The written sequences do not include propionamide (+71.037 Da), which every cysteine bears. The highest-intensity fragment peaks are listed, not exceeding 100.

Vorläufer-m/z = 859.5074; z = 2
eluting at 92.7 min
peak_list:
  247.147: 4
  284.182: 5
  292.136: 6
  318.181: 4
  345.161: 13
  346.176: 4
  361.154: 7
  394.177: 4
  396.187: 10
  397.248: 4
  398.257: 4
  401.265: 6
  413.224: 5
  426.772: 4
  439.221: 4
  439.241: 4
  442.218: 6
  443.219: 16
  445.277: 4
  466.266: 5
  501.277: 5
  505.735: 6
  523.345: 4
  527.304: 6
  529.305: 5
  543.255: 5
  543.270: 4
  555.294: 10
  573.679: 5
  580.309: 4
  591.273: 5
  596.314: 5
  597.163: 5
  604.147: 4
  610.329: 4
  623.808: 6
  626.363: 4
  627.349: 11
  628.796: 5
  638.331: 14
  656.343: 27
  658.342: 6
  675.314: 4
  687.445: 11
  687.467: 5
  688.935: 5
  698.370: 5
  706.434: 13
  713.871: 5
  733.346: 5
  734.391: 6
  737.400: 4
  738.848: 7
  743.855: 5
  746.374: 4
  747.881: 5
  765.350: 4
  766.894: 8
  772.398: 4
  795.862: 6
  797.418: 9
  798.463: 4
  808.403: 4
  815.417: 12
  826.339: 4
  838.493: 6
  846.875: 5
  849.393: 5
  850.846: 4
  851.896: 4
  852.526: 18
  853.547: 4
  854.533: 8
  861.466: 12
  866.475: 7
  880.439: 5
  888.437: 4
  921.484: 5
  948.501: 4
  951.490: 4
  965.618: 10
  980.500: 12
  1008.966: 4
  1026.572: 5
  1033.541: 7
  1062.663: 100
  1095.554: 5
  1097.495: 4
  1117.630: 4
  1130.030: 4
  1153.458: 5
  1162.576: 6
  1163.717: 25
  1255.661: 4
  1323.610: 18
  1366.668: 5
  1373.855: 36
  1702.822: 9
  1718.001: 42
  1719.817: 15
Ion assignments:
- 852.526: y_8
- 426.772: y_8++
- 965.618: y_9
- 1062.663: y_10
- 1163.717: y_11
- 1373.855: y_13
- 345.161: b_3
- 442.218: b_4
- 555.294: b_5
- 656.343: b_6
- 866.475: b_8
- 638.331: b_6-H2O
- 527.304: a_5
- 838.493: a_8
- 1718.001: p
- 397.248: internal PVSI
Shortlist:
1. IGCPLTPLPPVSIAIR (0.90)
Modifications: only the fixed ones | Formula: C79H136N20O20S | Calculated mass: 1716.9960 Da | Precursor mass error: +2.4 ppm | Cleavages seen: 6 of 15 | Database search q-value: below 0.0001 | Organism: Homo sapiens | Measured neutral mass: 1717.000 Da | Residues the ladder does not order: I1-C3, P9-R16

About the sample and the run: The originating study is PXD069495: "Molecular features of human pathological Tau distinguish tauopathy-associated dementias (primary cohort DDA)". Sampled organism(s): Homo sapiens. Peptides were generated by digestion with trypsin. Data acquired on timsTOF Pro.